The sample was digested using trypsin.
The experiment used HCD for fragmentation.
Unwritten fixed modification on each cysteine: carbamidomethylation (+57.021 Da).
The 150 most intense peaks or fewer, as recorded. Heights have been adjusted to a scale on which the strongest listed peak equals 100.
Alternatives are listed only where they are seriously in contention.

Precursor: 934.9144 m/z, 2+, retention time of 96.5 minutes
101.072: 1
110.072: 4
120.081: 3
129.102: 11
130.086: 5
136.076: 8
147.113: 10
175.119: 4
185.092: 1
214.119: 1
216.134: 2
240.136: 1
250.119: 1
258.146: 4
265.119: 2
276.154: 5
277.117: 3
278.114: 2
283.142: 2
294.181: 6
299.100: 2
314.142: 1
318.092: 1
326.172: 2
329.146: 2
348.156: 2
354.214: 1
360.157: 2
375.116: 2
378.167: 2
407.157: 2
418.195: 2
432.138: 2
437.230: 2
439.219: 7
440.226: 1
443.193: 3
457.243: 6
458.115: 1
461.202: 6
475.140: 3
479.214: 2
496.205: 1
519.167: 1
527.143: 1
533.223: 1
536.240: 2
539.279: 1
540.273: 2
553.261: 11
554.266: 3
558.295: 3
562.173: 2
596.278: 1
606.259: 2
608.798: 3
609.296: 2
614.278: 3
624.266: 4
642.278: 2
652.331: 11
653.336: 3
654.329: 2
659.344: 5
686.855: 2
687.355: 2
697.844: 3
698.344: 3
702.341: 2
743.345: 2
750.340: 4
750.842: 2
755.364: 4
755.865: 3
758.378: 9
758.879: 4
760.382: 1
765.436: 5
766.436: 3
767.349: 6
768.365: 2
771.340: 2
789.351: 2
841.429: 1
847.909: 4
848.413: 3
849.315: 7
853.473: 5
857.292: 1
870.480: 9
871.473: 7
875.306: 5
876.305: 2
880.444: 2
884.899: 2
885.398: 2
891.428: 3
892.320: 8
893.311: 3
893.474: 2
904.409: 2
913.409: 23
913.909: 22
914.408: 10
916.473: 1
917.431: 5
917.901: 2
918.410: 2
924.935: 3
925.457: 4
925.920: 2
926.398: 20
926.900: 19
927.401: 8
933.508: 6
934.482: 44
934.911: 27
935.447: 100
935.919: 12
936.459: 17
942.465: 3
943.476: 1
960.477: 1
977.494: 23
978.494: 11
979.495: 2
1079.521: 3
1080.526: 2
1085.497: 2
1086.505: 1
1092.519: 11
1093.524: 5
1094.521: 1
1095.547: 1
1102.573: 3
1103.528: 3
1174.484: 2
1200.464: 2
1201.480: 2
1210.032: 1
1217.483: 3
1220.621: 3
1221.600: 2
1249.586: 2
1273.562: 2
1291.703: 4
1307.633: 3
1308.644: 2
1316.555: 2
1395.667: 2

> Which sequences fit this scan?
[+43.0058]-GGSDDSSKDPIDVNYEK
Est. probability: 99%

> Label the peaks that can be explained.
129.102 (y1-H2O), 130.086 (y1-NH3), 136.076 (imm Y), 147.113 (y1), 214.119 (VN internal), 216.134 (SK internal), 250.119 (NY-CO internal), 258.146 (y2-H2O), 276.154 (y2), 278.114 (NY internal), 318.092 (SDD internal), 326.172 (DPI internal), 329.146 (DVN internal), 375.116 (GSDD internal), 407.157 (NYE internal), 418.195 (DSSK internal), 439.219 (y3), 440.226 (y3 M+1), 475.140 (b5), 536.240 (y4-NH3), 539.279 (PIDVN internal), 553.261 (y4), 554.266 (y4 M+1), 562.173 (b6), 652.331 (y5), 653.336 (y5 M+1), 654.329 (y11^2), 697.844 (y12^2), 698.344 (y12^2 M+1), 702.341 (PIDVNY internal), 750.340 (y6-NH3), 755.364 (y13^2), 755.865 (y13^2 M+1), 767.349 (y6), 875.306 (b9-NH3), 876.305 (b9-NH3 M+1), 880.444 (y7), 884.899 (y16^2), 885.398 (y16^2 M+1), 892.320 (b9), 925.920 (prec-H2O^2), 926.398 (prec-NH3^2), 926.900 (prec-NH3^2 M+1), 927.401 (prec-NH3^2 M+2), 934.911 (prec^2), 960.477 (y8-NH3), 977.494 (y8), 978.494 (y8 M+1), 979.495 (y8 M+2), 1092.519 (y9), 1093.524 (y9 M+1), 1094.521 (y9 M+2), 1200.464 (b12-NH3), 1217.483 (b12), 1220.621 (y10), 1307.633 (y11), 1308.644 (y11 M+1), 1316.555 (b13)

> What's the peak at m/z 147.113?
Peak m/z 147.113 -> y1: the last residue (K), charge 1+.

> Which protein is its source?
Poly [ADP-ribose] polymerase 1 (PARP1, P09874), residues 780 to 796.